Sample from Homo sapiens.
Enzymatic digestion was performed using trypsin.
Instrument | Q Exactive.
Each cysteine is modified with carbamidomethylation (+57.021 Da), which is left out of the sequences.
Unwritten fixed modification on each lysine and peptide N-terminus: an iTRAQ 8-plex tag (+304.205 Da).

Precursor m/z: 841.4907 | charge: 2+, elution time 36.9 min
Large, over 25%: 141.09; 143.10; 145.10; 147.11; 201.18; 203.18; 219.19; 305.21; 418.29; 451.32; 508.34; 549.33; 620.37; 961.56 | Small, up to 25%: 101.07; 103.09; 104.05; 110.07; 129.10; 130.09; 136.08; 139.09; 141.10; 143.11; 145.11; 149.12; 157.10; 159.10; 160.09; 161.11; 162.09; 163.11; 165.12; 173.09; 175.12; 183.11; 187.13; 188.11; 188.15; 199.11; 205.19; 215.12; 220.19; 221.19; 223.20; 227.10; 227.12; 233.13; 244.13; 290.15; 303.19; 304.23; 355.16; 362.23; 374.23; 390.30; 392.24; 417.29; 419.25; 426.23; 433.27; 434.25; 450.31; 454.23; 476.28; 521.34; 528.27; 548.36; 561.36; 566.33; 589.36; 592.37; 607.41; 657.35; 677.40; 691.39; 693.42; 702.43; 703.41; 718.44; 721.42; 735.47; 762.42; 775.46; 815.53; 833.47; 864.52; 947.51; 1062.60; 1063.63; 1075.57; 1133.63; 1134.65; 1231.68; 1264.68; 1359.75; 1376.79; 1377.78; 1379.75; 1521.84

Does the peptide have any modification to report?
No modification to report.

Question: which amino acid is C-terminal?
Lysine, written K.

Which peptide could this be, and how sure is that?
{"IMATPEQVGK": 0.99}

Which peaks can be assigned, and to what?
418.29	b1+
549.33	b2+
305.21	whole tag
620.37	b3+
451.32	y1+
508.34	y2+
961.56	y6+
721.42	b4+
390.30	a1+
355.16	int(PEQ)
703.41	b4-H2O+
607.41	y3+
521.34	a2+
1264.68	y9+
1062.60	y7+
592.37	a3+
718.44	y4-NH3+
735.47	y4+
454.23	int(PEQV)
947.51	b6+
693.42	a4+
1075.57	b7+
101.07	immonium Q
104.05	immonium M

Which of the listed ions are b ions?
b1, b2, b3, b4, b6 and b7.

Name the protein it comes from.
X-ray repair cross-complementing protein 6 (XRCC6, P12956), residues 452 to 461.